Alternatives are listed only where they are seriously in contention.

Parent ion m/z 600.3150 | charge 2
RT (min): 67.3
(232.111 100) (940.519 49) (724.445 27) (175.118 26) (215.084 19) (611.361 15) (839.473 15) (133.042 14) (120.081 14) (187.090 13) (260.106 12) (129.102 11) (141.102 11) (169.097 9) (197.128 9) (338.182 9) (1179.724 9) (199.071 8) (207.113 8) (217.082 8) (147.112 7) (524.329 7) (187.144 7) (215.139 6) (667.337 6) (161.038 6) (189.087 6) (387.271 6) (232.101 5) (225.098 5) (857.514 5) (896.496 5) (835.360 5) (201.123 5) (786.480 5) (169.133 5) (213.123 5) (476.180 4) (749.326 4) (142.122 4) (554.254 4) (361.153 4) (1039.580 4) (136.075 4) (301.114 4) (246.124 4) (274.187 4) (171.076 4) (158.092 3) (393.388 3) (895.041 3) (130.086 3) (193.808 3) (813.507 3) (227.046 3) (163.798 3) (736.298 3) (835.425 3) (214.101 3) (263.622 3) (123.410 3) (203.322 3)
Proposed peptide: C[Carbamidomethyl]VTDISHLVR
Confidence: confident, 99%
Competing matches: -
Modified residues: carbamidomethylation on C1
Calculated monoisotopic mass: 1198.6128 Da
Explained intensity: 58%
Bonds covered: 9 of 9
Neutral mass: 1198.615 Da
Labelled peaks:
ion	m/z
a2	232.111
y8	940.519
y6	724.445
y1	175.118
y5	611.361
y7	839.473
a1	133.042
b2	260.106
internal ISH	338.182
internal TD-18	199.071
internal TD	217.082
y4	524.329
internal TD-28	189.087
y3	387.271
internal SH	225.098
internal VT	201.123
b4	476.180
b3	361.153
y9	1039.580
y2	274.187
y1-17	158.092

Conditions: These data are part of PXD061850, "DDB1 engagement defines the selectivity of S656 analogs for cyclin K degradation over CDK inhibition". Derived from Homo sapiens. Sample conditions: strain: OCI-AML5; material: cells. Digestion of the proteins employed trypsin. How were the spectra acquired? On Q Exactive HF, using HCD.